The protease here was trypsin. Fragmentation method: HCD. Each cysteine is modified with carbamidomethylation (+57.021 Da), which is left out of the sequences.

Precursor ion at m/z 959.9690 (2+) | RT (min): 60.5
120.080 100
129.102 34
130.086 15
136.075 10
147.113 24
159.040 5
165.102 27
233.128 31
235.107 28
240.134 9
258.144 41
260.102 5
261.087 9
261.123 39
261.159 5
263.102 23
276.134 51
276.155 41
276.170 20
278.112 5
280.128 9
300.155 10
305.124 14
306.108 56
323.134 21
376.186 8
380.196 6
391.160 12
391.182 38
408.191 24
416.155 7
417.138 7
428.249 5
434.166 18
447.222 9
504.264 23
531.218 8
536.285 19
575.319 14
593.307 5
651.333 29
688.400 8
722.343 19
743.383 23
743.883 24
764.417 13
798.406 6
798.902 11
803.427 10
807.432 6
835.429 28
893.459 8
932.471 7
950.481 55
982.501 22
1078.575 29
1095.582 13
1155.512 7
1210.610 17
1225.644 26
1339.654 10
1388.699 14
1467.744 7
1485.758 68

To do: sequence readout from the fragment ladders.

In neutral form, the 2+ precursor at m/z 959.9690 has a mass of 1917.923 Da.

Reading the y ions from the C-terminus, with water plus a proton (19.018) as the start:
y1 147.113: +128.095 = K
y2 276.155: +129.042 = E
y3 391.182: +115.027 = D
y4 504.264: +113.082 = L/I
y5 651.333: +147.069 = F
y6 764.417: +113.084 = L/I
y7 893.459: +129.042 = E
y8 950.481: +57.022 = G
y9 1078.575: +128.094 = K
y10 1225.644: +147.069 = F
y11 1388.699: +163.055 = Y
y12 1485.758: +97.059 = P
Taking the last y ion from MH+ leaves 433.17 = a gap that this step does not resolve

We read the b series from the N-terminus, starting from a proton (1.007):
b1 159.040: +158.033 = D with the terminal +43.01
b2 306.108: +147.068 = F
b3 434.166: +128.058 = Q
b4 531.218: +97.052 = P
b 1155.512: +624.294 = a gap that this step does not resolve

The peptide matched here is [Carbamyl]-DFQPYFKGEIFLDEK; its mass is calculated as 1917.915 Da. Note that the steps do not separate L from I.

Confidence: confident
What each peak is: 120.080 imm(F), 1485.758 y12, 306.108 b2, 950.481 y8, 276.134 int. FQ, 258.144 y2-H2O, 276.155 y2, 261.123 int. PY, 391.182 y3, 129.102 y1-H2O, 233.128 int. PY-CO, 651.333 y5, 1078.575 y9, 1225.644 y10, 147.113 y1, 408.191 int. PYF, 743.883 y12 2+ isotope, 743.383 y12 2+, 504.264 y4, 276.170 int. FK, 536.285 int. PYFK, 434.166 b3, 130.086 y1-NH3, 1388.699 y11, 764.417 y6, 798.902 y13-NH3 2+, 300.155 int. GEI, 136.075 imm(Y), 447.222 int. GEIF, 531.218 b4, 376.186 int. FLD, 893.459 y7, 1467.744 y12-H2O, 932.471 y8-H2O, 417.138 b3-NH3, 1155.512 b9, 416.155 b3-H2O, 798.406 y13-H2O 2+, 428.249 int. KGEI, 261.159 int. IF, 278.112 a2, 159.040 b1, 593.307 int. PYFKG